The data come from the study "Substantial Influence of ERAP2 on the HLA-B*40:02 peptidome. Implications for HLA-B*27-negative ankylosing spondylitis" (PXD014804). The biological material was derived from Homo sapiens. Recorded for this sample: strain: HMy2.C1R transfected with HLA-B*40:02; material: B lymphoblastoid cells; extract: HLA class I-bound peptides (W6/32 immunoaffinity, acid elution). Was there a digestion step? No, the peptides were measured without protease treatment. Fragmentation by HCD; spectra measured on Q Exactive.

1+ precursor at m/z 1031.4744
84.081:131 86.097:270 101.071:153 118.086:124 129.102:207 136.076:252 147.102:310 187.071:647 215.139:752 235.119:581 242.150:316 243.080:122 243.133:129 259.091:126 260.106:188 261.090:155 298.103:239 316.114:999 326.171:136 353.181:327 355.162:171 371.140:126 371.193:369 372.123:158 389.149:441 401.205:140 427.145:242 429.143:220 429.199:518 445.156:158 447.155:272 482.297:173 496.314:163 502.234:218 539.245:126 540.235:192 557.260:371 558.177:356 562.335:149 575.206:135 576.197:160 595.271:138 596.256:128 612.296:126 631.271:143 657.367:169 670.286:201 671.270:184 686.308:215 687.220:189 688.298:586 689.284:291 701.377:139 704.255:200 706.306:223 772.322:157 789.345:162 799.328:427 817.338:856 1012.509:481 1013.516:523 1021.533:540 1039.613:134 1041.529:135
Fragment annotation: 118.086 = y1 +V, 215.139 = y2 +P, 187.071 = b2 +GE, 316.114 = b3 +E, 429.199 = b4 +L, 557.260 = b5 +Q, 688.298 = b6 +M, 817.338 = b7 +E, 326.171 = y3-H2O, 539.245 = b5-H2O, 540.235 = b5-NH3, 670.286 = b6-H2O, 671.270 = b6-NH3, 799.328 = b7-H2O, 401.205 = a4, 789.345 = a7, 353.181 = internal ELQ-H2O, 371.140 = internal QME-H2O, 371.193 = internal ELQ, 389.149 = internal QME, 502.234 = internal ELQM, 86.097 = imm. L/I, 101.071 = imm. Q
Best match: GEELQMEPV [firm]
Modified residues: none | Chemical formula: C43H70N10O17S | Monoisotopic mass: 1030.4641 Da | Bond coverage: 7 of 8 | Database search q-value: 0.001